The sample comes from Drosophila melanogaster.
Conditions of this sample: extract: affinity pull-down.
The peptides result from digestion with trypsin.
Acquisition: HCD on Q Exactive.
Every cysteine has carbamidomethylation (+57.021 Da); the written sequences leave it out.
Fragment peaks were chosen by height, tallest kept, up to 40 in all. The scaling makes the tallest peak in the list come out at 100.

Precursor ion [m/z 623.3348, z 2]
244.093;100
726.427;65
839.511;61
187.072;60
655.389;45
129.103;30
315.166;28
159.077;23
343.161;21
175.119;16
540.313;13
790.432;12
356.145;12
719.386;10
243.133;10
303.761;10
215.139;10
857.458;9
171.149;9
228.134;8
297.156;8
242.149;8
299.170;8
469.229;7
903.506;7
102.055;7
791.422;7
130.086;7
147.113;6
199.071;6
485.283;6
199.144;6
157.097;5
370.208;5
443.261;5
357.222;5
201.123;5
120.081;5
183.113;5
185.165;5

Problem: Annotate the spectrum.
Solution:
175.119 → y1 +R
719.386 → y6
790.432 → y7 +A
903.506 → y8 +I
187.072 → b2 +DA
244.093 → b3 +G
343.161 → b4 +V
357.222 → y3-64
485.283 → y4-64
655.389 → y6-64
726.427 → y7-64
839.511 → y8-64
159.077 → a2
315.166 → a4
228.134 → internal-AGV
242.149 → internal-IAG
299.170 → internal-GLQ
370.208 → internal-AGLQ

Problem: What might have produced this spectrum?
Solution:
1) DAGVIAGLQVM(+15.99)R, confident

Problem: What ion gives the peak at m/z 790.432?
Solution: The signal at m/z 790.432 is annotated y7: the last 7 residues (AGLQVMR), charge 1+.

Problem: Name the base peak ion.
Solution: That's b3 at m/z 244.093, in other words the first 3 residues (DAG), charge 1+.

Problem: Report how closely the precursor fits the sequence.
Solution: Compared with the calculated m/z (623.3346), the error amounts to +0.3 ppm.